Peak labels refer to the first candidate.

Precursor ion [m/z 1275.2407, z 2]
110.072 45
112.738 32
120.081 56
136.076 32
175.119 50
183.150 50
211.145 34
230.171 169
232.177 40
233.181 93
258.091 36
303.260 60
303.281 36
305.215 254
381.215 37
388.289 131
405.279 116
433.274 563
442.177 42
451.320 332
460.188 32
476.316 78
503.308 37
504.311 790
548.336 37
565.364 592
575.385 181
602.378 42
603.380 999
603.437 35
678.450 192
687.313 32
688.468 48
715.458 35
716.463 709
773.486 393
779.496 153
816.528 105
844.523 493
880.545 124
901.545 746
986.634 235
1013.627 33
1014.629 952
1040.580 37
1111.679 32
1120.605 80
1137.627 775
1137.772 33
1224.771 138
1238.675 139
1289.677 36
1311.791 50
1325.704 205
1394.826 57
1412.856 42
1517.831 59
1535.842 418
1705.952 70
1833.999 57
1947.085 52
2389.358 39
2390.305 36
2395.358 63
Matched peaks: internal LP-CO at 183.150; internal LP at 211.145; internal PC(cam) at 258.091; whole tag at 305.215; a1 at 405.279; b1 at 433.274; y1 at 451.320; internal TPC(cam)T at 460.188; a2 at 476.316; b2 at 504.311; y2-NH3 at 548.336; y2 at 565.364; a3 at 575.385; b3 at 603.380; y3 at 678.450; internal PC(cam)TTIN at 687.313; a4 at 688.468; b4 at 716.463; b5 at 773.486; y4 at 779.496; a6 at 816.528; b6 at 844.523; y5 at 880.545; b7 at 901.545; a8 at 986.634; b8 at 1014.629; y6 at 1040.580; b9 at 1111.679; y7-NH3 at 1120.605; y7 at 1137.627; b10 at 1224.771; y8 at 1238.675; b11 at 1311.791; y9 at 1325.704; b12-H2O at 1394.826; b12 at 1412.856; y11-H2O at 1517.831; y11 at 1535.842; y13 at 1705.952; y15 at 1833.999; y16 at 1947.085
Interpretation: (tmtpro)-QAVLGAGLPISTPC(cam)TTINK(tmtpro) [very high]
Modified residues: a TMTpro tag on the N-terminus, carbamidomethylation on C14 and a TMTpro tag on K19 | Calculated monoisotopic mass: 2548.4544 Da | Error: +4.9 ppm | Intensity explained: 90% | Source protein: Acetyl-CoA acetyltransferase, mitochondrial (ACAT1, P24752) | Location: 106-124 | Species: Homo sapiens | Neutral mass: 2548.467 Da | Residues the ladder does not order: none

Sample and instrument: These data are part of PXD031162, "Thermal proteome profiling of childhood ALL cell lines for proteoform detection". Organism: Homo sapiens. Sample conditions: material: cells; health: childhood B cell precursor acute lymphoblastic leukemia; extract: soluble protein after heat treatment; fraction: 55. Proteins were digested with trypsin. Fragmentation by HCD; spectra measured on Q Exactive HF.